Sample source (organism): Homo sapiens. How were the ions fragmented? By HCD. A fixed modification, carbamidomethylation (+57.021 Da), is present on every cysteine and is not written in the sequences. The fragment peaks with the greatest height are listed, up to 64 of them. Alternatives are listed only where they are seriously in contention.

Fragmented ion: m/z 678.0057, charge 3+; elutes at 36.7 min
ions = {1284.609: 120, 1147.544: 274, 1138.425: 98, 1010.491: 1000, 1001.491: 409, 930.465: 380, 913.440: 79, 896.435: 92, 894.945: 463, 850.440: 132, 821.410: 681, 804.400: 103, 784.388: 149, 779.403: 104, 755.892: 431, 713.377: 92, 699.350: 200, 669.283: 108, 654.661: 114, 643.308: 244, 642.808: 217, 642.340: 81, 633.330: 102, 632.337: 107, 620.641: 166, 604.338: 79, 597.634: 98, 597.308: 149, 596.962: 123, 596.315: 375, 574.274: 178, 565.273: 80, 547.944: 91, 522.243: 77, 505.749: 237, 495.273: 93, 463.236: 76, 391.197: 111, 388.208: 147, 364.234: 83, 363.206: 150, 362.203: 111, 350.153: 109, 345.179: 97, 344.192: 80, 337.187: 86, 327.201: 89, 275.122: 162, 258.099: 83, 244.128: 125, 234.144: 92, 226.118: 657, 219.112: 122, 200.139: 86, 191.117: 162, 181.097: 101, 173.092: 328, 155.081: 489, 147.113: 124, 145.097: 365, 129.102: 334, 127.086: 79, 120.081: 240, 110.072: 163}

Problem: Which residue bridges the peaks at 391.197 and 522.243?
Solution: A residue mass of 131.040, that of methionine (M), matches the observed gap of 131.046.

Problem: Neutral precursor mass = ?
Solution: 2030.995 Da; that is (m/z − 1.00728) times 3.

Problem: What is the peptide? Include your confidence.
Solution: ATAFMIIHHPESTPHQSK
Match probability: 0.99

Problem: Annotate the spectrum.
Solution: y(9) at 1010.491, y(14)++ at 821.410, b(3)-H2O at 226.118, b(2)-H2O at 155.081, y(15)++ at 894.945, y(13)++ at 755.892, y(16)++ at 930.465, y(5) at 596.315, a(2) at 145.097, y(1)-H2O at 129.102, b(2) at 173.092, y(10) at 1147.544, y(11)++ M+1 at 643.308, immonium F at 120.081, y(9)++ at 505.749, y(11)++ at 642.808, y(12)++ at 699.350, y(10)++ at 574.274, y(16)+++ at 620.641, immonium H at 110.072, internal AF-CO at 191.117, y(7) at 784.388, internal IHH at 388.208, b(3) at 244.128, y(1) at 147.113, y(15)+++ at 596.962, internal AF at 219.112, y(11) at 1284.609, b(4) at 391.197, y(3) at 362.203, internal AFM at 350.153, y(3)-NH3 at 345.179, internal MIIH at 495.273, y(2) at 234.144, internal IIH at 364.234, y(10)-H2O++ at 565.273, y(3)-H2O at 344.192, y(8) at 913.440, b(5) at 522.243, internal AFMI at 463.236